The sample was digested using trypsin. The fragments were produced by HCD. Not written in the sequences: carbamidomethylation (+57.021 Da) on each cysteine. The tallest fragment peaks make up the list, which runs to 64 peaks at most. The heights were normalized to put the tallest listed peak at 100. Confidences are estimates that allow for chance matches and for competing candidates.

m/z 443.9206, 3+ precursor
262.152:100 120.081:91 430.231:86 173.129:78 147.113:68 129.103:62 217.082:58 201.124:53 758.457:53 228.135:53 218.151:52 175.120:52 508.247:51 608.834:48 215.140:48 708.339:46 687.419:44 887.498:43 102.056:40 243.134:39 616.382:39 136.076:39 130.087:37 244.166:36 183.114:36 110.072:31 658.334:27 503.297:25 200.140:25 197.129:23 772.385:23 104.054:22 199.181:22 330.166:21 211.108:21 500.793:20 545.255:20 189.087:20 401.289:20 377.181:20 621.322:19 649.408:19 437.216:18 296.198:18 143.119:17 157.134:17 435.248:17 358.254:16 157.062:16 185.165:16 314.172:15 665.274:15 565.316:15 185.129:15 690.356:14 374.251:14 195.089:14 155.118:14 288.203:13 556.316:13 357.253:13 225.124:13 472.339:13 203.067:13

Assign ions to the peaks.
147.113 [y1], 218.151 [y2], 374.251 [y3], 503.297 [y4], 616.382 [y5], 687.419 [y6], 758.457 [y7], 887.498 [y8], 500.793 [y9(2+)], 565.316 [y10(2+)], 608.834 [y11(2+)], 201.124 [b2], 330.166 [b3], 129.103 [y1-H2O], 130.087 [y1-NH3], 200.140 [y2-H2O], 435.248 [y8-H2O(2+)], 556.316 [y10-H2O(2+)], 183.114 [b2-H2O], 173.129 [a2], 314.172 [LEA internal], 102.056 [imm E]

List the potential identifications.
LSELEAALQ[Deamidated]RAK, probability 99%

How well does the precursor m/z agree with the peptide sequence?
Error in ppm: +7.5 (calculated m/z 443.9173).

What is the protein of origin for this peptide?
Keratin, type II cytoskeletal 8 (KRT8, P05787), residues 353 to 364.